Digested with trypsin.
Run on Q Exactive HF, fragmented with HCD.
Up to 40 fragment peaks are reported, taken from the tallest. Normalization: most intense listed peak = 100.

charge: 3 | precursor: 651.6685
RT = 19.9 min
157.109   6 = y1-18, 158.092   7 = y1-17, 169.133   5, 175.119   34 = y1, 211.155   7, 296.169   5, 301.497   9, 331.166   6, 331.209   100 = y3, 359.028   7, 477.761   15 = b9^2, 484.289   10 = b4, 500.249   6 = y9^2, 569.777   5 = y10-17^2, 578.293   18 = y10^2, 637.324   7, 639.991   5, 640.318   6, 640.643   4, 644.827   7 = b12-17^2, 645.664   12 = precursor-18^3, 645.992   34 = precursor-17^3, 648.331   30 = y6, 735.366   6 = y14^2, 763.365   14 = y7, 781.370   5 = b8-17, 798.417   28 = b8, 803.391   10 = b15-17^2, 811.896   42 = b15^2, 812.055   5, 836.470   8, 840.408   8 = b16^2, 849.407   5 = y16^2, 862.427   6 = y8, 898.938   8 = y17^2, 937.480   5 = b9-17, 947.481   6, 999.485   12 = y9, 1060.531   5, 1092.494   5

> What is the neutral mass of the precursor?
Take the m/z, subtract 1.00728, multiply what remains by 3, and you get 1951.984 Da.

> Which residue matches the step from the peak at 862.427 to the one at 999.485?
Measured gap 137.058 versus residue mass 137.059: a match to histidine (H).

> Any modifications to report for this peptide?
Modifications to report: none.

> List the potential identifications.
RVVEAAGDRHVDTTDGVR
Probability correct: 0.99

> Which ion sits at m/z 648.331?
Ion y6 is the peak at m/z 648.331: the last 6 residues (TTDGVR), charge 1+.

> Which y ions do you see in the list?
y1, y3, y6, y7, y8, y9, y10, y14, y16 and y17.

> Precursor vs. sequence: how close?
The theoretical m/z is 651.6681, which gives an error of +0.7 ppm.

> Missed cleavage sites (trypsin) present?
No cut occurred after R1 and R9, so the count is 2.